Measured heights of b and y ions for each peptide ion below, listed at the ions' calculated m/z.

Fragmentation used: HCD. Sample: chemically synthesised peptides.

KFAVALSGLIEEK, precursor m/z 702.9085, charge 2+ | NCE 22
[147.113] 140 [y1]
[276.155] 290 [y2]
[347.208] 70 [b3]
[405.198] 150 [y3]
[446.276] 400 [b4]
[517.313] 290 [b5]
[518.282] 50 [y4]
[630.397] 310 [b6]
[688.388] 330 [y6]
[717.429] 210 [b7]
[775.420] 480 [y7]
[887.535] 60 [b9]
[888.504] 490 [y8]
[959.541] 789 [y9]
[1000.619] 200 [b10]
[1058.609] 280 [y10]
[1129.646] 999 [y11]
[1258.704] 160 [b12]
[1276.715] 819 [y12]

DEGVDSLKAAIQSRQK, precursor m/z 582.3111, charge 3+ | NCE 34
[147.113] 110 [y1]
[245.077] 999 [b2]
[259.656] 10 [y4^2+]
[275.171] 30 [y2]
[302.098] 829 [b3]
[323.685] 40 [y5^2+]
[380.227] 50 [y6^2+]
[401.167] 50 [b4]
[415.746] 30 [y7^2+]
[431.272] 50 [y3]
[451.264] 80 [y8^2+]
[515.312] 280 [y9^2+]
[518.305] 220 [y4]
[571.854] 110 [y10^2+]
[615.370] 290 [y11^2+]
[646.363] 350 [y5]
[672.883] 729 [y12^2+]
[722.418] 140 [y13^2+]
[750.928] 869 [y14^2+]
[759.447] 190 [y6]
[815.450] 20 [y15^2+]
[830.484] 240 [y7]
[901.521] 370 [y8]
[915.442] 10 [b9]
[986.479] 20 [b10]
[1029.616] 120 [y9]
[1142.700] 20 [y10]

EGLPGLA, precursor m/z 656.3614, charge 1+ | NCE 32
[187.071] 50 [b2]
[203.139] 100 [y2]
[260.160] 50 [y3]
[300.155] 30 [b3]
[357.213] 999 [y4]
[397.208] 30 [b4]
[454.230] 50 [b5]
[470.297] 30 [y5]
[567.314] 40 [b6]

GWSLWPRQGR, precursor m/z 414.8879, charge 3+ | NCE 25
[244.108] 100 [b2]
[307.180] 60 [y5^2+]
[400.220] 80 [y6^2+]
[456.762] 90 [y7^2+]
[500.278] 999 [y8^2+]

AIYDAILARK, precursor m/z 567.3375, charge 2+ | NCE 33
[147.113] 20 [y1]
[185.128] 300 [b2]
[303.214] 40 [y2]
[336.232] 70 [y6^2+]
[348.192] 30 [b3]
[374.251] 130 [y3]
[393.745] 50 [y7^2+]
[463.219] 90 [b4]
[475.277] 350 [y8^2+]
[487.335] 380 [y4]
[531.819] 60 [y9^2+]
[534.256] 70 [b5]
[600.419] 280 [y5]
[647.340] 20 [b6]
[671.456] 500 [y6]
[786.483] 609 [y7]
[949.547] 999 [y8]
[987.562] 20 [b9]

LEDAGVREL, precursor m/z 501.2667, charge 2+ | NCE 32
[132.102] 20 [y1]
[243.134] 250 [b2]
[358.161] 100 [b3]
[417.246] 80 [y3]
[516.314] 50 [y4]
[573.336] 290 [y5]
[644.373] 460 [y6]
[741.389] 30 [b7]
[759.400] 999 [y7]
[870.432] 80 [b8]
[888.442] 320 [y8]

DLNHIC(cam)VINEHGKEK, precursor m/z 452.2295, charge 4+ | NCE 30
[147.113] 390 [y1]
[229.118] 270 [b2]
[276.155] 120 [y2]
[299.669] 220 [y5^2+]
[404.250] 30 [y3]
[421.212] 569 [y7^2+]
[461.272] 420 [y4]
[477.754] 699 [y8^2+]
[480.220] 150 [b4]
[483.247] 170 [b8^2+]
[488.586] 300 [y12^3+]
[526.600] 999 [y13^3+]
[564.295] 140 [y14^3+]
[593.304] 150 [b5]
[598.331] 450 [y5]
[607.303] 569 [y10^2+]
[663.845] 430 [y11^2+]
[727.373] 200 [y6]
[732.375] 50 [y12^2+]
[753.335] 130 [b6]
[841.416] 539 [y7]
[852.403] 150 [b7]
[954.500] 180 [y8]
[1053.569] 40 [y9]

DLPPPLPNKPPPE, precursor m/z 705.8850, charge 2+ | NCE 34
[229.118] 80 [b2]
[245.113] 50 [y2]
[326.171] 40 [b3]
[342.166] 170 [y3]
[389.708] 80 [y7^2+]
[423.224] 20 [b4]
[439.219] 430 [y4]
[446.250] 10 [y8^2+]
[494.777] 60 [y9^2+]
[543.303] 999 [y10^2+]
[567.314] 20 [y5]
[591.830] 809 [y11^2+]
[778.409] 180 [y7]
[891.493] 20 [y8]
[988.546] 140 [y9]
[1085.599] 150 [y10]
[1182.652] 10 [y11]

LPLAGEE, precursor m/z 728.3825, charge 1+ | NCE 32
[211.144] 999 [b2]
[324.228] 529 [b3]
[395.265] 619 [b4]
[405.162] 180 [y4]
[452.287] 130 [b5]
[518.246] 90 [y5]
[581.329] 290 [b6]
[615.298] 989 [y6]

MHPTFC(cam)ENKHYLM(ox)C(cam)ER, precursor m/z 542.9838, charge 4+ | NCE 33
[175.119] 130 [y1]
[269.107] 999 [b2]
[304.162] 30 [y2]
[362.659] 20 [y5^2+]
[444.191] 20 [y6^2+]
[464.192] 80 [y3]
[467.207] 30 [b4]
[512.721] 100 [y7^2+]
[519.220] 20 [y11^3+]
[568.243] 40 [y12^3+]
[569.248] 10 [b13^3+]
[576.768] 40 [y8^2+]
[601.925] 40 [y13^3+]
[611.228] 130 [y4]
[633.790] 60 [y9^2+]
[634.276] 509 [y14^3+]
[641.776] 10 [b10^2+]
[679.962] 20 [y15^3+]
[698.311] 70 [y10^2+]
[723.308] 20 [b11^2+]
[724.312] 120 [y5]
[778.326] 170 [y11^2+]
[851.860] 270 [y12^2+]
[853.368] 60 [b13^2+]
[887.375] 130 [y6]
[902.384] 190 [y13^2+]
[950.911] 20 [y14^2+]
[1024.434] 80 [y7]